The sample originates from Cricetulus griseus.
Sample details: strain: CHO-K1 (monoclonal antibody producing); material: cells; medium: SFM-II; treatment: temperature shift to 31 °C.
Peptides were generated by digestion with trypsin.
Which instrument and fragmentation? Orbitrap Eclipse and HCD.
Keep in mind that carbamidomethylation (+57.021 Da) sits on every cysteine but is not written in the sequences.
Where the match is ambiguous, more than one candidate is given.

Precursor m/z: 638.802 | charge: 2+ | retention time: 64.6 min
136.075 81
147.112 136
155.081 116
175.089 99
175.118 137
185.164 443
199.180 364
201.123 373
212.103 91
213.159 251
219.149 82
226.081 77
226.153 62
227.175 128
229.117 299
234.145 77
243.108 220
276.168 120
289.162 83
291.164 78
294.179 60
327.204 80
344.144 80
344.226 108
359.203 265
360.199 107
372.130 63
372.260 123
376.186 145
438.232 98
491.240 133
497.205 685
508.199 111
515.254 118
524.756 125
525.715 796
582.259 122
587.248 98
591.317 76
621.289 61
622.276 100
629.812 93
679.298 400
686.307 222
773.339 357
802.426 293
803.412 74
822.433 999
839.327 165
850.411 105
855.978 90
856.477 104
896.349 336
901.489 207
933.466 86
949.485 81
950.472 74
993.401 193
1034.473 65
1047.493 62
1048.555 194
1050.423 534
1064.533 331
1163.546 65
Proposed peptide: LLGPGCGMMAGGR
Confidence in the match: 99%
Alternative assignments: n/a
Calculated monoisotopic mass: 1275.5886 Da
Matched intensity: 37%
Protein's organism: Cricetulus griseus
Observed mass: 1275.589 Da
Residues the ladder does not order: none
Explained peaks: 175.118 y1+, 199.180 a2+, 212.103 internal GPG, 227.175 b2+, 289.162 y3+, 360.199 y4+, 372.130 internal GPGC, 491.240 y5+, 497.205 y10++, 525.715 y11++, 582.259 y12++, 622.276 y6+, 679.298 y7+, 839.327 y8+, 896.349 y9+, 993.401 y10+, 1050.423 y11+
Looks chimeric with: IVNQPSSLFGSK, charge 2, m/z 638.85; its peaks: 147.112 y1+, 213.159 b2+, 234.145 y2+, 291.164 y3+, 327.204 b3+, 438.232 y4+, 822.433 y8+, 1064.533 y10+